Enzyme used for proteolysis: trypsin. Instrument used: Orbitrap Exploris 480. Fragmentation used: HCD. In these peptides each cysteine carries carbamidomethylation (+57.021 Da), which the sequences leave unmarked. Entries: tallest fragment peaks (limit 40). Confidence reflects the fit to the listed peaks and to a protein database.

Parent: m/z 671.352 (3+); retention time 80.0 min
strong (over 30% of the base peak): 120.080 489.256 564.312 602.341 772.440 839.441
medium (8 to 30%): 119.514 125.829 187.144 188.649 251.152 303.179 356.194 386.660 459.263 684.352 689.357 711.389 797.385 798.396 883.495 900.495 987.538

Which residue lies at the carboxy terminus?
R = arginine.

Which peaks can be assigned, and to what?
| m/z | ion |
|---|---|
| 303.179 | y2 +QR |
| 489.256 | y3 +W |
| 602.341 | y4 +L |
| 772.440 | y6 +GL |
| 900.495 | y7 +Q |
| 987.538 | y8 +S |
| 251.152 | b2 +LH |
| 564.312 | b5 +LAE |
| 711.389 | b6 +F |
| 356.194 | b6++ |
| 839.441 | b7 +Q |
| 883.495 | y7-NH3 |
| 120.080 | imm F |

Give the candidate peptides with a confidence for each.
{"LHLAEFQADSQGLLWQR": "high, 99%"}

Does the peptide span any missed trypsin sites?
There are none.

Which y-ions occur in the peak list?
y2, y3, y4, y6, y7 and y8.

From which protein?
UMP-CMP kinase 2, mitochondrial (Cmpk2, D3ZC63), residues 159 to 175.

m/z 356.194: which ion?
The signal at m/z 356.194 corresponds to b6++, namely the first 6 residues (LHLAEF), charge 2+.